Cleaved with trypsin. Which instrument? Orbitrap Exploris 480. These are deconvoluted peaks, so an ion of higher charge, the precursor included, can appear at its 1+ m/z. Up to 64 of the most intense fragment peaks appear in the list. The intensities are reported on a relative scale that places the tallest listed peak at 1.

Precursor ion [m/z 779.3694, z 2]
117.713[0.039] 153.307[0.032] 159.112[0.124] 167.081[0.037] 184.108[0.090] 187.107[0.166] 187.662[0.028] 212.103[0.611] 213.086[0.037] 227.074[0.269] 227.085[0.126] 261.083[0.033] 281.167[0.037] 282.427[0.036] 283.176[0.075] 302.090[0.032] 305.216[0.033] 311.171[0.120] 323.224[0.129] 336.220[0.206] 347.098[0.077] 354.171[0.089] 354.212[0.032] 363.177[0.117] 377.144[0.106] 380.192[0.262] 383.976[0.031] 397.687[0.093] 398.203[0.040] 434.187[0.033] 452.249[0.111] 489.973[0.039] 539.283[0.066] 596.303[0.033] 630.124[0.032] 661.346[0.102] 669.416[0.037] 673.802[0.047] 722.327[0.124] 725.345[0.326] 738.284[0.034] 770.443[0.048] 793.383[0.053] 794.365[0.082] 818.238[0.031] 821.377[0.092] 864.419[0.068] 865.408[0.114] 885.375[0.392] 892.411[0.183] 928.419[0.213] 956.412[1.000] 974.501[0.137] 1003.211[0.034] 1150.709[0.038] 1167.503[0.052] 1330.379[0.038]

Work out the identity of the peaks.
{"187.107": "y2-H2O", "305.216": "cleaved tag", "311.171": "int. PNV", "398.203": "int. PNVS", "452.249": "b1", "539.283": "b2", "596.303": "b3", "661.346": "b4-CH4SO", "725.345": "b4", "821.377": "b5-CH4SO", "885.375": "b5", "892.411": "b6-CH4SO", "928.419": "a6", "956.412": "b6", "1167.503": "b8"}

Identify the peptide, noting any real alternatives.
1. [+304.2071]-M[+15.9949]SGEC[+57.0215]APNVSVS (confidence 0.90)

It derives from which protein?
Keratin, type II cytoskeletal 1 (KRT1, P04264, Homo sapiens), residues 493 to 504.

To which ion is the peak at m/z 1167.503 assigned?
For m/z 1167.503, the assignment is b8: the first 8 residues (MSGECAPN), charge 1+.

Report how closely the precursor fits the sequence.
The m/z calculates to 779.3640, so the error is +6.9 ppm.

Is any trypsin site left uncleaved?
Zero missed sites.